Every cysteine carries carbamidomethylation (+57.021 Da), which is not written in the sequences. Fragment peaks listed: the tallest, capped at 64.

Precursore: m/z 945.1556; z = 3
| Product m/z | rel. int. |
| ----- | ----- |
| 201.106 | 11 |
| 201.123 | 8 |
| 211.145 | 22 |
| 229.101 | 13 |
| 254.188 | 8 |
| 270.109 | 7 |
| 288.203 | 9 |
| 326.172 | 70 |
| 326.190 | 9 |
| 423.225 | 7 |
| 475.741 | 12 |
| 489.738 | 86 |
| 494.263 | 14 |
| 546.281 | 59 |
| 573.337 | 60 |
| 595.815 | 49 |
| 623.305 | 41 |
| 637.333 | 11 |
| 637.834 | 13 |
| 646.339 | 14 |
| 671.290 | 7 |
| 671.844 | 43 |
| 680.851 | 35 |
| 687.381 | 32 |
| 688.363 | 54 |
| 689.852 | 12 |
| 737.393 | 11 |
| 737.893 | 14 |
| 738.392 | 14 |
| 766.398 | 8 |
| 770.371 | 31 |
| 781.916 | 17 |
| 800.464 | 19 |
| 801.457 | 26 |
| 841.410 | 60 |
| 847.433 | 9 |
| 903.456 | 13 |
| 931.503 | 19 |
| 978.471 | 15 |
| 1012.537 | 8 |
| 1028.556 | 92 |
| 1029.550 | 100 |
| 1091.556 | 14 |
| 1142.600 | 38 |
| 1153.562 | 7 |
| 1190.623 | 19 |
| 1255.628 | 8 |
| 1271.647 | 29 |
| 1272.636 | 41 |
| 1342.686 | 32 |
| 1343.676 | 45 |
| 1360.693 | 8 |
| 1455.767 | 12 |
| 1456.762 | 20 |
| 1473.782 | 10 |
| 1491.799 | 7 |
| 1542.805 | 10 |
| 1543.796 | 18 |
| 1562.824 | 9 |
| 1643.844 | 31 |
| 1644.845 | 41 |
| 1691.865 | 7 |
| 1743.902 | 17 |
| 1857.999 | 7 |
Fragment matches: 1029.550 [y16++]; 1342.686 [y23-H2O++]
First choice: MAVANTTSVLKECELKHCLPQIYK
Chance of being right: 0.30
Measured neutral mass: 2832.445 Da

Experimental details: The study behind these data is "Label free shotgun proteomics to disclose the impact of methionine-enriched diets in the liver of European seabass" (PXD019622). Sample origin: Dicentrarchus labrax. Conditions of this sample: material: liver; time: 85 days of feeding. Peptides were produced with trypsin as the protease. Which instrument? Q Exactive.